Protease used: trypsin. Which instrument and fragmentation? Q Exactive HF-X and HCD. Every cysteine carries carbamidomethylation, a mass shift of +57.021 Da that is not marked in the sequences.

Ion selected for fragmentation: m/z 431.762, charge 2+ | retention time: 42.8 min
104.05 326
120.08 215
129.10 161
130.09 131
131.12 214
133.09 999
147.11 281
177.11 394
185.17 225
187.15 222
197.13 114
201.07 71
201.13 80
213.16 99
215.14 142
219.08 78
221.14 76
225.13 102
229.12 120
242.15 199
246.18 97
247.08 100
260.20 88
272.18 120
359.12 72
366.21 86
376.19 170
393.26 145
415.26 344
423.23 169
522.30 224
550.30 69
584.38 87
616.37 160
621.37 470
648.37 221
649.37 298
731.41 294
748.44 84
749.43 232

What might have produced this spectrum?
IQVEFVK 99%

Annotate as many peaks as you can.
120.08 immonium F
129.10 y_1-H2O
130.09 y_1-NH3
147.11 y_1
225.13 b_2-NH3
242.15 b_2
246.18 y_2
366.21 y_6-H2O²⁺
376.19 internal-VEF
393.26 y_3
522.30 y_4
621.37 y_5
749.43 y_6

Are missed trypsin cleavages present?
None present.

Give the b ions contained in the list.
b2.

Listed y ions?
y1, y2, y3, y4, y5 and y6.